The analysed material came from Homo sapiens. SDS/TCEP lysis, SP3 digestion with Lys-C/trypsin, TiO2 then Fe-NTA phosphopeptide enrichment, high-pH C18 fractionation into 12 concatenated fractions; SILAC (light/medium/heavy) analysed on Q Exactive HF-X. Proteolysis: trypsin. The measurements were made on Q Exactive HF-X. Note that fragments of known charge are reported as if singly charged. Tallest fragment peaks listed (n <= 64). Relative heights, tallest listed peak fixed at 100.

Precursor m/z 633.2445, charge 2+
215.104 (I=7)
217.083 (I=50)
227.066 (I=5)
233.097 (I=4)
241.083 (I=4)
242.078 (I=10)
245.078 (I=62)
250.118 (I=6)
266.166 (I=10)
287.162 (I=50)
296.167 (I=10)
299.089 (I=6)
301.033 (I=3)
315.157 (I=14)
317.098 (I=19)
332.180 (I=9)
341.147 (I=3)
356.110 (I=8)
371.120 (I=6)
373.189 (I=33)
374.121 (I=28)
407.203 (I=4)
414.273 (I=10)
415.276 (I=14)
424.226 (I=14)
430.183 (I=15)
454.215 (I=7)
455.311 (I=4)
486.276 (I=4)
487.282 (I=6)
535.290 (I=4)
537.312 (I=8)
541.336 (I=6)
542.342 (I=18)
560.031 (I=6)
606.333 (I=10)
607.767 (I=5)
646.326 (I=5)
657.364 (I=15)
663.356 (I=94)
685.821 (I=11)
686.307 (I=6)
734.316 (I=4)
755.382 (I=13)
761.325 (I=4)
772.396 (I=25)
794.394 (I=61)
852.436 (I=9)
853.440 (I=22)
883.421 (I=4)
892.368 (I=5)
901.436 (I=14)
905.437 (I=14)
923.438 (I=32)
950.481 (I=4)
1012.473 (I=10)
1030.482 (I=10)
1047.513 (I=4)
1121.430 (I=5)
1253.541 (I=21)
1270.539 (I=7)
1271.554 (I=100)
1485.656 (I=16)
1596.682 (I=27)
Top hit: DEEMGS(+79.97)LQDR(+6.02) (99%)
Chemical formula: C39[13C]6H75N14O24PS
Theoretical neutral mass: 1264.4738 Da
Intensity explained: 40%
Cleavages seen: 6 of 9
Protein: Centrosomal protein of 128 kDa (CEP128, Q6ZU80)
Organism: Homo sapiens
Measured neutral mass: 1264.474 Da
Order not fixed by the main ion series: D1-E2, G5-S6, D9-R10
Matched peaks:
| m/z | ion |
|---|---|
| 217.08 | a2 |
| 227.07 | b2-H2O |
| 245.08 | b2 |
| 296.17 | y2 |
| 332.18 | y6-H3PO4++ |
| 356.11 | b3-H2O |
| 374.12 | b3 |
| 407.20 | y3-NH3 |
| 424.23 | y3 |
| 537.31 | y4 |
| 606.33 | y5-H3PO4 |
| 663.36 | y6-H3PO4 |
| 686.31 | y5-H2O |
| 761.33 | y6 |
| 794.39 | y7-H3PO4 |
| 892.37 | y7 |
| 923.44 | y8-H3PO4 |